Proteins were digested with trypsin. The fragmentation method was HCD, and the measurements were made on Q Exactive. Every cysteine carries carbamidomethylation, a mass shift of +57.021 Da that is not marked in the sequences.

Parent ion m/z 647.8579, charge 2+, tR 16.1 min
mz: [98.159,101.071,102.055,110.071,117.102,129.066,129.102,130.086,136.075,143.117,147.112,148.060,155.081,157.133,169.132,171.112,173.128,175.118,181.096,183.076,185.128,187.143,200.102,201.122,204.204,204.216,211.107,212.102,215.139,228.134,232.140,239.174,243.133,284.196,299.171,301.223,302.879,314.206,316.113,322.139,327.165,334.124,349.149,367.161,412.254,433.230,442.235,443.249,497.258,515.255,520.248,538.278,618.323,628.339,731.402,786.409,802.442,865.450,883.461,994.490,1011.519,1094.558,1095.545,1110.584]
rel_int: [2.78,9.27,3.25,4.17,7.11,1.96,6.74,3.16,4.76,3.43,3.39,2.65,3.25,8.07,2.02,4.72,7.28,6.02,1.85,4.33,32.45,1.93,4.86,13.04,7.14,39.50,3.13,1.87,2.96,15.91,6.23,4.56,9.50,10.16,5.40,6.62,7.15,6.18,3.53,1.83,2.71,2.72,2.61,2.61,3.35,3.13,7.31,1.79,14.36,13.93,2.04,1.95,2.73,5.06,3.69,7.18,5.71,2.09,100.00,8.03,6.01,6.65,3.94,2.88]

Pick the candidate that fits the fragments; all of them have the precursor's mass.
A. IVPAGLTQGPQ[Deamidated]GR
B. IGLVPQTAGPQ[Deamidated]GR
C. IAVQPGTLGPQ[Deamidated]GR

C, peptide IAVQPGTLGPQ[Deamidated]GR.

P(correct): 0.95
Fragment annotation:
101.071  Imm-Q
143.117  internal AV-CO
155.081  internal PG
157.133  a2
171.112  internal AV
175.118  y1
185.128  b2
187.143  internal TL-CO
215.139  internal TL
228.134  internal VQ
232.140  y2
284.196  b3
299.171  internal AVQ
412.254  b4
433.230  y9-H2O++
442.235  y9++
497.258  y10-H2O++
515.255  y5
628.339  y6
786.409  y8
865.450  y9-H2O
883.461  y9
994.490  y10-NH3
1011.519  y10
1110.584  y11